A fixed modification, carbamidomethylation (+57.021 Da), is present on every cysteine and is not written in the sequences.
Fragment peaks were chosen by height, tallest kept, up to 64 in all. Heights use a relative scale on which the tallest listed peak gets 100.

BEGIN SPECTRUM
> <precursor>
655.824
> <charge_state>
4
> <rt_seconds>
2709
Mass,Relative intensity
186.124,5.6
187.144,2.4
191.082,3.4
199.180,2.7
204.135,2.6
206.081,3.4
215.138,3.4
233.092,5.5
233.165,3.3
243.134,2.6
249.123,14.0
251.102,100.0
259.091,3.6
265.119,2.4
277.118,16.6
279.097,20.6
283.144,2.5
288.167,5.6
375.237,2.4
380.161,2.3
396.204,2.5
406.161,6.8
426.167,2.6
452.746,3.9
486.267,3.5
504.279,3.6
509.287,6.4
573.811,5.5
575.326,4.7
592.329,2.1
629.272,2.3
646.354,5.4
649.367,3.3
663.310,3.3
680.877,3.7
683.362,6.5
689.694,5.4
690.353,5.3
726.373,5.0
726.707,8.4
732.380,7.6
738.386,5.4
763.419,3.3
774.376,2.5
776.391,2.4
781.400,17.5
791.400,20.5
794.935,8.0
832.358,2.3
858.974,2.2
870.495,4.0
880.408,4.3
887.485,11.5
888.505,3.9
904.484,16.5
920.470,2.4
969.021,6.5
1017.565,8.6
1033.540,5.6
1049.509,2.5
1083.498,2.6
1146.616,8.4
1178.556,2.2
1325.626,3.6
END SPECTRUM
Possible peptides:
1. DYFEEYGKIDTIEIITDRQSGK (prob. 99%)
Formula: C116H178N28O41; Calculated monoisotopic mass: 2619.2704 Da; Explained intensity: 77%; From protein: Heterogeneous nuclear ribonucleoproteins A2/B1 (HNRNPA2B1, P22626); Position in protein: 130-151; Taxon: Homo sapiens; Precursor neutral mass: 2619.267 Da; Stretches of unproven order: D1-Y2, T11-I12, R18-S20, G21-K22
Annotation: a2 at 251.102; b2 at 279.097; y7 at 791.400; y20^3 at 781.400; internal-FE at 277.118; y8 at 904.484; internal-FE-28 at 249.123; y16^2 at 887.485; y9 at 1017.565; y10 at 1146.616; y14^2 at 794.935; y19^3 at 732.380; internal-FEE at 406.161; y17^2 at 969.021; y9^2 at 509.287; y2-18 at 186.124; y18^2 at 1033.540; y5^2 at 288.167; y10^2 at 573.811; y13^2 at 738.386; y17^3 at 646.354; y6 at 690.353; y5 at 575.326; y8^2 at 452.746; y12^2 at 680.877; internal-EE at 259.091; internal-ITDR at 486.267; internal-TI at 215.138; internal-IE at 243.134; y2 at 204.135; b3 at 426.167; y7^2 at 396.204; y7-17 at 774.376; internal-TI-28 at 187.144; y15^2 at 858.974

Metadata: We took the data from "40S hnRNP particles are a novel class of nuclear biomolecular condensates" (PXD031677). Organism: Homo sapiens. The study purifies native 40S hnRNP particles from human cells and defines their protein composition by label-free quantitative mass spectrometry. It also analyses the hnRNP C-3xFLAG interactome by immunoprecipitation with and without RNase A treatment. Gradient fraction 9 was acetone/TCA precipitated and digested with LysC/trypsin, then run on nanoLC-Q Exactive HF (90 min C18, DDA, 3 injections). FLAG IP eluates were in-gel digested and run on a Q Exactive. Protease for the digest: trypsin.